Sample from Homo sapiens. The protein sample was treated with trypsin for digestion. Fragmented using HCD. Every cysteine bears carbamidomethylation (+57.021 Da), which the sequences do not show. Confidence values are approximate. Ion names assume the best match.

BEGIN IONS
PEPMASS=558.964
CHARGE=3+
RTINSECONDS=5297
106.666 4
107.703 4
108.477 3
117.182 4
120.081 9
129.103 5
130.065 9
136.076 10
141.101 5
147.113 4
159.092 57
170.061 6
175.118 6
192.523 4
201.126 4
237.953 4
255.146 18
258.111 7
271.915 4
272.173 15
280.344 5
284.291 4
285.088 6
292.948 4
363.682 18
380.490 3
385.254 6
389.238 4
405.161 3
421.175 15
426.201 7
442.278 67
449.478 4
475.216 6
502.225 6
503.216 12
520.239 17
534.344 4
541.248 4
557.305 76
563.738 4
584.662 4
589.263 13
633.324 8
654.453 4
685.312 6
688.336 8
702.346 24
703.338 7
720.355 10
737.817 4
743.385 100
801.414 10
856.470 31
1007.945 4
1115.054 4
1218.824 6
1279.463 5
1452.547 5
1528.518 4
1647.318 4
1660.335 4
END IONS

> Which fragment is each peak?
175.118 → y1+
272.173 → y2+
385.254 → y3+
442.278 → y4+
557.305 → y5+
743.385 → y6+
856.470 → y7+
258.111 → b2+
421.175 → b3+
520.239 → b4+
633.324 → b5+
720.355 → b6+
255.146 → y2-NH3+
363.682 → y6-NH3++
502.225 → b4-H2O+
503.216 → b4-NH3+
702.346 → b6-H2O+
703.338 → b6-NH3+
801.414 → b7-H2O+
201.126 → internal LS
136.076 → imm. Y
159.092 → imm. W

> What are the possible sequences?
QEYVLSVLWDGLPR 99%